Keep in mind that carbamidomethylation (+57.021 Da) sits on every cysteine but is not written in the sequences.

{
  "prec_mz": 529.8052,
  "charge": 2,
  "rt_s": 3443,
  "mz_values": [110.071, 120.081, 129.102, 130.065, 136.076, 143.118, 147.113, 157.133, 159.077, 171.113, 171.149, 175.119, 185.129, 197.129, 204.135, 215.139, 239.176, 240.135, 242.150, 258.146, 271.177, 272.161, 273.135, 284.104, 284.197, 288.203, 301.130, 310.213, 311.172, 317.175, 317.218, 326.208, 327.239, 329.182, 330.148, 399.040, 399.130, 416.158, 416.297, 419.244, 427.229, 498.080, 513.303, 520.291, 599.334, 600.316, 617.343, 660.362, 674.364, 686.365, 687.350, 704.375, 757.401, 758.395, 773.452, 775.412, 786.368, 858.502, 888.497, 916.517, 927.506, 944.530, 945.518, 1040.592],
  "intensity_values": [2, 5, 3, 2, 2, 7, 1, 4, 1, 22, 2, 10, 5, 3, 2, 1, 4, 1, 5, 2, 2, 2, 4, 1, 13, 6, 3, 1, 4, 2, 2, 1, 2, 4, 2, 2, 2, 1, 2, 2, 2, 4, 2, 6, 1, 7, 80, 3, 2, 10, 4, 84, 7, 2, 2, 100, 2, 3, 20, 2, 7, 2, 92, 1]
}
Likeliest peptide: IGLASPTMIR
Confidence: 99%
Modified residues: none | Elemental formula: C46H83N13O13S | Calculated mass: 1057.5954 Da | Bond coverage: 9 of 9 | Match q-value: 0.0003 | Neutral mass: 1057.596 Da
Assignments:
775.412 → y7
945.518 → y9
704.375 → y6
617.343 → y5
171.113 → b2
888.497 → y8
284.197 → b3
175.119 → y1
686.365 → y6-H2O
757.401 → y7-H2O
143.118 → a2
927.506 → y9-H2O
600.316 → y5-NH3
288.203 → y2
520.291 → y4
242.150 → GLA internal
185.129 → LA internal
329.182 → GLAS internal
687.350 → y6-NH3
157.133 → LA-CO internal
419.244 → y3
271.177 → y2-NH3
330.148 → PTM internal
272.161 → LAS internal
159.077 → AS internal
599.334 → y5-H2O

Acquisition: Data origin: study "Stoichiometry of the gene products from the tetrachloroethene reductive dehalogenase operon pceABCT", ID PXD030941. The protease used was trypsin. MS instrument: Orbitrap Exploris 480.